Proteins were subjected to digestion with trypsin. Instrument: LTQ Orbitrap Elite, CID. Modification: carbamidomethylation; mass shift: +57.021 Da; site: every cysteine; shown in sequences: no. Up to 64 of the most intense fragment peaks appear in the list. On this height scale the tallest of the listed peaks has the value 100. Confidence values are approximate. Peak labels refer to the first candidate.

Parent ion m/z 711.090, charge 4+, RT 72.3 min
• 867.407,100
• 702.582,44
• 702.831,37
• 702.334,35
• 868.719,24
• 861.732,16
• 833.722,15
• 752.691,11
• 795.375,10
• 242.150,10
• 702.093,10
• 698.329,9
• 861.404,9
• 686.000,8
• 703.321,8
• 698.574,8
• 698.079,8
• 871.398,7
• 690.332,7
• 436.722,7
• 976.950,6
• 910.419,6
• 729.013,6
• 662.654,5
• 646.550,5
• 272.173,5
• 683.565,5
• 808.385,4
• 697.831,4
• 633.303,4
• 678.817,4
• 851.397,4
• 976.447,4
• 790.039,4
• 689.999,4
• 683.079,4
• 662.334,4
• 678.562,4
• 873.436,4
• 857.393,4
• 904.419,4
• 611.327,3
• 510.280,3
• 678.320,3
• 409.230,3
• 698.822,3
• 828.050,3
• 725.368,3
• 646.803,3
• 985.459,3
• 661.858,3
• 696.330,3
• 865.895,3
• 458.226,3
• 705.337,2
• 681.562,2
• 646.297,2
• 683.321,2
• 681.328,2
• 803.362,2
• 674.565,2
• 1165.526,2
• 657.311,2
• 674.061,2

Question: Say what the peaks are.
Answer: 272.173 y2; 409.230 y3; 510.280 y4; 611.327 y5; 725.368 y6; 436.722 y7++; 871.398 y15++; 633.303 y16+++; 686.000 y18+++; 729.013 y19+++; 752.691 y20+++; 795.375 y21+++; 833.722 y22+++; 867.407 y23+++; 242.150 b2; 458.226 b4; 657.311 b6; 857.393 b8; 985.459 b18++; 976.447 b18-H2O++; 976.950 b18-NH3++; 698.329 internal PQWGTQ

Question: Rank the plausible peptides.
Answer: LQTDQAEASRPQWGTQGDFNTTHPR
Certainty: 99%
Could also be: none close

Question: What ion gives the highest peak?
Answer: The signal at m/z 867.407 is annotated y23+++: the last 23 residues (TDQAEASRPQWGTQGDFNTTHPR), charge 3+.

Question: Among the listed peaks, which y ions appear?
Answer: y2, y3, y4, y5, y6, y7, y15, y16, y18, y19, y20, y21, y22 and y23.

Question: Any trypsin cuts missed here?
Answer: Zero missed sites.

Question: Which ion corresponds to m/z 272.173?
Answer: For m/z 272.173, the assignment is y2: the last 2 residues (PR), charge 1+.